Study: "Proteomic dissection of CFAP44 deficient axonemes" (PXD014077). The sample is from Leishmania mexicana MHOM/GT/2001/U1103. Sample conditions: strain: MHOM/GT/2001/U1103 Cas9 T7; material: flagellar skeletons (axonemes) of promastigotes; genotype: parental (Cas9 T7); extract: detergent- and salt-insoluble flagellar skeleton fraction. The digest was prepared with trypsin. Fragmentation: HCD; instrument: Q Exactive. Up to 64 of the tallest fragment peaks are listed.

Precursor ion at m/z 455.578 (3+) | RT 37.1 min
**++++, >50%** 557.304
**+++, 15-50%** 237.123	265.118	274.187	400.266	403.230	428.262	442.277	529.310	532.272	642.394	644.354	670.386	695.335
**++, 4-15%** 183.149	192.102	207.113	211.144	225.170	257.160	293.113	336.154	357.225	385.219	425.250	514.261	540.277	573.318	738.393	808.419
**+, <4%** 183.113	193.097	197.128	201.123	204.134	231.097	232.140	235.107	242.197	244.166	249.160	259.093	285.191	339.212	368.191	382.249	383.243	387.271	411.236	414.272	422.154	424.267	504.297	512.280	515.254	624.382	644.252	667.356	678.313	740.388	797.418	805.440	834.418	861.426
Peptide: RISAEIYEEVR
Confidence: secure, 99%
Lower-ranked matches: none close
Monoisotopic mass: 1363.7096 Da
Matched intensity: 65%
Cleavages seen: 7 of 10
Neutral mass: 1363.712 Da
Stretches of unproven order: R1-S3, V10-R11
Ion assignments: 183.113 = internal-IS-H2O, 201.123 = internal-IS, 231.097 = internal-EE-CO, 242.197 = a2, 257.160 = y2-NH3, 259.093 = internal-EE, 274.187 = y2, 293.113 = internal-YE, 339.212 = b3-H2O, 357.225 = b3, 385.219 = y3-H2O, 400.266 = a4, 403.230 = y3, 411.236 = b4-NH3, 422.154 = internal-YEE, 428.262 = b4, 514.261 = y4-H2O, 529.310 = a5, 532.272 = y4, 540.277 = b5-NH3, 557.304 = b5, 642.394 = a6, 670.386 = b6, 678.313 = y5-NH3, 695.335 = y5, 808.419 = y6
Another precursor seems to contribute: TYAMPLGR, 2+, precursor 454.74. Ions: 232.140 = y2, 265.118 = b2, 336.154 = b3, 442.277 = y4, 573.318 = y5, 644.354 = y6